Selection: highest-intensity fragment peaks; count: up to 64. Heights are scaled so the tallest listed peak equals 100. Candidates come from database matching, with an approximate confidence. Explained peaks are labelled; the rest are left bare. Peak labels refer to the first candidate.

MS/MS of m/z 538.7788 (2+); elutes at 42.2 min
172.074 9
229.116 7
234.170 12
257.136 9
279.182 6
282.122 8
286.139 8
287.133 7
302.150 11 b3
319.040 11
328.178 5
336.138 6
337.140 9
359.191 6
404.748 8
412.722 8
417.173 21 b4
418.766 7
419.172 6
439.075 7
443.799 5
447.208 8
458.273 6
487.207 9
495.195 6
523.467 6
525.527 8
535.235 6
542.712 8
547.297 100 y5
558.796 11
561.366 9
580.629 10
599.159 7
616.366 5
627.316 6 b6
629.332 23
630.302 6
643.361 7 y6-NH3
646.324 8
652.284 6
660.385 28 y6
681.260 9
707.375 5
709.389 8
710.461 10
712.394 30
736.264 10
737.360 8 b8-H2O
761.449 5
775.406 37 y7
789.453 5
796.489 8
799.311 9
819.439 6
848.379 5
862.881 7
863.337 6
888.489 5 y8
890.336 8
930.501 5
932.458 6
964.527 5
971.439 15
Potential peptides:
1. GMIDLPAGFR, probability 0.99
Formula: C48H77N13O13S
Theoretical neutral mass: 1075.5485 Da
Explained intensity: 33%
Bond coverage: 5 of 9
Order taken from the database: G1-M2, A7-R10

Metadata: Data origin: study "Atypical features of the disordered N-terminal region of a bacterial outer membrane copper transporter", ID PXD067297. The material is from Caulobacter vibrioides NA1000. Digestion was done with trypsin. Note that the instrument was timsTOF Pro.